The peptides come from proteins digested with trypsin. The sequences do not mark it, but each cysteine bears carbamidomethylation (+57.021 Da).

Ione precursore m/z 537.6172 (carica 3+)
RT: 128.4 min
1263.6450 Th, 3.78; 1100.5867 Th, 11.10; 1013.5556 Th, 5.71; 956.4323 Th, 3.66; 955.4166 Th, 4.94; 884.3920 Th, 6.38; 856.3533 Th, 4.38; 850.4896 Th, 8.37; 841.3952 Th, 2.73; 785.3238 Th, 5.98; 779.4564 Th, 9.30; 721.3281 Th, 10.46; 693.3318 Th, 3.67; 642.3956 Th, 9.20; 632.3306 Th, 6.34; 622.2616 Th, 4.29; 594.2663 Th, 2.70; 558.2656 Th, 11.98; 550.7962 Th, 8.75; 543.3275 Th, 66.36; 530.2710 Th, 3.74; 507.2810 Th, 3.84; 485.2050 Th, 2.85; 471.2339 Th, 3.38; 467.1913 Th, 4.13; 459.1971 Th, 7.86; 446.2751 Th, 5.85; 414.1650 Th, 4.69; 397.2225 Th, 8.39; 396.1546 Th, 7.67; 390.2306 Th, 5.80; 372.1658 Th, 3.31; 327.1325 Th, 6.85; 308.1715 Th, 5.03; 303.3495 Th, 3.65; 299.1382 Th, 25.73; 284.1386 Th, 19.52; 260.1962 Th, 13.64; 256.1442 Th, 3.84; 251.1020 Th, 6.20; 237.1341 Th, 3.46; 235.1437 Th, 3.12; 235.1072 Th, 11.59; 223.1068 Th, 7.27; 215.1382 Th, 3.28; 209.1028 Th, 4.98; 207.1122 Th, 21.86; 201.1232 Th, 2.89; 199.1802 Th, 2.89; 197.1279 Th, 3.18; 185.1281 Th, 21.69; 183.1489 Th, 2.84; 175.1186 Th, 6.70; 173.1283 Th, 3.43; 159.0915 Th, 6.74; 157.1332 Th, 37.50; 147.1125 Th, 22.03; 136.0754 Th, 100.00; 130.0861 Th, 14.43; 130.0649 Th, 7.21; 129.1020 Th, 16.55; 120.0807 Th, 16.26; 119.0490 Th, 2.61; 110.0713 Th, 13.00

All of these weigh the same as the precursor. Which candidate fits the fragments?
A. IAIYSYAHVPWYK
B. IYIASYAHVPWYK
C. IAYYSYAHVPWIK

C (IAYYSYAHVPWIK). b and y ions with a match: 2 for A, 1 for B and 15 for C.

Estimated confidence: confident, 99%
Ion assignments: [(136.0754, "immonium Y"), (543.3275, "y4"), (157.1332, "a2"), (299.1382, "internal-YY-CO"), (147.1125, "y1"), (207.1122, "internal-AY-CO"), (185.1281, "b2"), (284.1386, "internal-PW"), (129.1020, "y1-H2O"), (130.0861, "y1-NH3"), (260.1962, "y2"), (110.0713, "immonium H"), (235.1072, "internal-AY"), (1100.5867, "y9"), (779.4564, "y6"), (642.3956, "y5"), (550.7962, "y9 2+"), (397.2225, "internal-PWI"), (850.4896, "y7"), (459.1971, "internal-SYAH"), (396.1546, "internal-YYS-H2O"), (223.1068, "internal-YS-CO"), (327.1325, "internal-YY"), (159.0915, "immonium W"), (632.3306, "y10 2+"), (251.1020, "internal-YS"), (446.2751, "y3"), (390.2306, "y6 2+"), (1013.5556, "y8"), (308.1715, "internal-AHV"), (209.1028, "internal-AH"), (414.1650, "internal-YYS"), (256.1442, "internal-PW-CO"), (507.2810, "y8 2+"), (1263.6450, "y10"), (237.1341, "internal-HV"), (471.2339, "internal-YAHV"), (372.1658, "internal-YAH"), (197.1279, "internal-VP"), (485.2050, "internal-AYYS")]